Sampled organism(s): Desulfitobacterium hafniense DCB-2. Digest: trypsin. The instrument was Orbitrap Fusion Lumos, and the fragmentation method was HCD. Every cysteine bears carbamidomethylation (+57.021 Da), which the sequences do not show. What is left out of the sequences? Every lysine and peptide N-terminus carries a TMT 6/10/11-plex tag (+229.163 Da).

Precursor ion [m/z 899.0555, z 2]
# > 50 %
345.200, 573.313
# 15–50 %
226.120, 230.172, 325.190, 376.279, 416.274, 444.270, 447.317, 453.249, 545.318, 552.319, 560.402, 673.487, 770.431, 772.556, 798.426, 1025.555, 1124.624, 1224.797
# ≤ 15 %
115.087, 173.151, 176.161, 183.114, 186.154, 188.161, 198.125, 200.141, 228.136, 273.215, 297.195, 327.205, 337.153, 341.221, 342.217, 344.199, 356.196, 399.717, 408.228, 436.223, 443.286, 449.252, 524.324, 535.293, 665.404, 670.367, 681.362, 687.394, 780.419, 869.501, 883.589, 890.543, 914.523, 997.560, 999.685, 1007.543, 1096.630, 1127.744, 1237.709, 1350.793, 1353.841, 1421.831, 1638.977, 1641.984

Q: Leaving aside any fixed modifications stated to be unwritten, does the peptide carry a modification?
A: Negative.

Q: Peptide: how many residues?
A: Residue count: 12.

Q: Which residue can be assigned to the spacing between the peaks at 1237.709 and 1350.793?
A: The residue mass of leucine or isoleucine (L/I) is 113.084, which matches the gap of 113.084.

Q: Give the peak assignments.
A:
| m/z | ion |
|---|---|
| 376.279 | y1 |
| 447.317 | y2 |
| 560.402 | y3 |
| 673.487 | y4 |
| 772.556 | y5 |
| 999.685 | y7 |
| 1127.744 | y8 |
| 1224.797 | y9 |
| 1353.841 | y10 |
| 345.200 | b1 |
| 444.270 | b2 |
| 573.313 | b3 |
| 670.367 | b4 |
| 798.426 | b5 |
| 1025.555 | b7 |
| 1124.624 | b8 |
| 1237.709 | b9 |
| 1350.793 | b10 |
| 1421.831 | b11 |
| 883.589 | y6-NH3 |
| 780.419 | b5-H2O |
| 1007.543 | b7-H2O |
| 416.274 | a2 |
| 545.318 | a3 |
| 770.431 | a5 |
| 997.560 | a7 |
| 1096.630 | a8 |
| 890.543 | precursor-NH3++ |
| 198.125 | internal PQ-CO |
| 200.141 | internal QV-CO |
| 226.120 | internal PQ |
| 228.136 | internal QV |
| 325.190 | internal PQV |
| 327.205 | internal VQV |
| 341.221 | internal QVI |
| 356.196 | internal QVQ |
| 453.249 | internal PQVQ |
| 552.319 | internal PQVQV |
| 665.404 | internal PQVQVI |
| 230.172 | tag ion |

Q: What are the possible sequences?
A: DVEPQVQVILAK
Confidence: 0.99

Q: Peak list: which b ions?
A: b1, b2, b3, b4, b5, b7, b8, b9, b10 and b11.

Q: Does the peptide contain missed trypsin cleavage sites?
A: No site was missed.

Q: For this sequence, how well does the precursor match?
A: The mass error is +8.4 ppm, as the calculated m/z is 899.0479.

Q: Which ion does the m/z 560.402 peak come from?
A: The annotation at m/z 560.402 is y3, which stands for the last 3 residues (LAK), charge 1+.